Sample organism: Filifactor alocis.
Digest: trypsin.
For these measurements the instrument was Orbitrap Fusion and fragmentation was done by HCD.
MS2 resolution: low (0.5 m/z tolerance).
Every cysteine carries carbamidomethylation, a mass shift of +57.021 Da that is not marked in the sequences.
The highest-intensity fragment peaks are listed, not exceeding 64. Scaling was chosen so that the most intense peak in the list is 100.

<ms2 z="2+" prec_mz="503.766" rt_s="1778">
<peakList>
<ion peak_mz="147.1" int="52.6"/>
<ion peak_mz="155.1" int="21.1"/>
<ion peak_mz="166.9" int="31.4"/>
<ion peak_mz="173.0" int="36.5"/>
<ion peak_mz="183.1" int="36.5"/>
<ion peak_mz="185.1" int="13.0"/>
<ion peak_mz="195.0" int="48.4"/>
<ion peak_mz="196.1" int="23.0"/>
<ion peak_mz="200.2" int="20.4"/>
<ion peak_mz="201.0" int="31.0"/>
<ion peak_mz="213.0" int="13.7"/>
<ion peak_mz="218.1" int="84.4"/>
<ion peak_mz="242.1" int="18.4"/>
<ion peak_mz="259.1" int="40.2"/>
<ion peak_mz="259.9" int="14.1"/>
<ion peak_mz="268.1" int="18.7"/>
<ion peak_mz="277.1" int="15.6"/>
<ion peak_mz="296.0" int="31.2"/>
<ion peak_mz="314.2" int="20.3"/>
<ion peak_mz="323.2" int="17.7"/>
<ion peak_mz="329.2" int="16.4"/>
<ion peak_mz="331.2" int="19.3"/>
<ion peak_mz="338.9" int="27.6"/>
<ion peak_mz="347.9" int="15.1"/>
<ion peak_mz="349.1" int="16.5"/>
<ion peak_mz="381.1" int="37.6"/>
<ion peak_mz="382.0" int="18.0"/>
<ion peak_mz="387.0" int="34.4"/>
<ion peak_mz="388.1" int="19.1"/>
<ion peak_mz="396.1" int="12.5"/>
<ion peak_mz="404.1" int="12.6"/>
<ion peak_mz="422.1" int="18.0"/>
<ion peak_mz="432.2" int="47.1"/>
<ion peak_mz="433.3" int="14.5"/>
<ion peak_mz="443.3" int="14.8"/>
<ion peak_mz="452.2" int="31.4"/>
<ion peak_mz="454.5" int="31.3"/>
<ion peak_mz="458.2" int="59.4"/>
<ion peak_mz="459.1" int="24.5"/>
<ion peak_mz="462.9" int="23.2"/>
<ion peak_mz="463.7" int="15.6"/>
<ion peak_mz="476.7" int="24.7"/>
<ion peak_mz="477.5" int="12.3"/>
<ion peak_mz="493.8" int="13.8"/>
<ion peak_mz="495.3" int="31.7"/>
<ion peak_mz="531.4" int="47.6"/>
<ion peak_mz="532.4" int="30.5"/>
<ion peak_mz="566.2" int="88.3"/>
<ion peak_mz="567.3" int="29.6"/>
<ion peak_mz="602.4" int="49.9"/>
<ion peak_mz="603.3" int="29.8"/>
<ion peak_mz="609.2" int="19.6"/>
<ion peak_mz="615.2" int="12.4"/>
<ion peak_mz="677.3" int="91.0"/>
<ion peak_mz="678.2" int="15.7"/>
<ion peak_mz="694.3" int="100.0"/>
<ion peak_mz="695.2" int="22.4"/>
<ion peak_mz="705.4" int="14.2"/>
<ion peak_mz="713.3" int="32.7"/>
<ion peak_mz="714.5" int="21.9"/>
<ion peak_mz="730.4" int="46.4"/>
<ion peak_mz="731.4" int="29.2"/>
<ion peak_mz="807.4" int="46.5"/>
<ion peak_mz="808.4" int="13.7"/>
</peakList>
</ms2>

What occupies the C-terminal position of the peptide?
Lysine (K)

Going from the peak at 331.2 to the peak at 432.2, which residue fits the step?
The separation is 101.0, consistent with threonine (T) at residue mass 101.0.

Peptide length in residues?
The peptide is 9 residues long.

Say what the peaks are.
{"147.1": "y1", "218.1": "y2", "331.2": "y3", "432.2": "y4", "531.4": "y5", "602.4": "y6", "730.4": "y7", "277.1": "b2", "200.2": "y2-H2O", "314.2": "y3-NH3", "259.1": "b2-H2O", "458.2": "b4-H2O", "433.3": "y4 M+1"}

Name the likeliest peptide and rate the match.
EM(+15.99)QAVTIAK (99%)

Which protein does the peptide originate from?
Glutaconate CoA-transferase subunit B (gctB, D6GTN2), residues 11 to 19.

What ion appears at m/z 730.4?
You are looking at y7 at m/z 730.4, which corresponds to the last 7 residues (QAVTIAK), charge 1+.

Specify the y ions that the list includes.
y1, y2, y3, y4, y5, y6 and y7.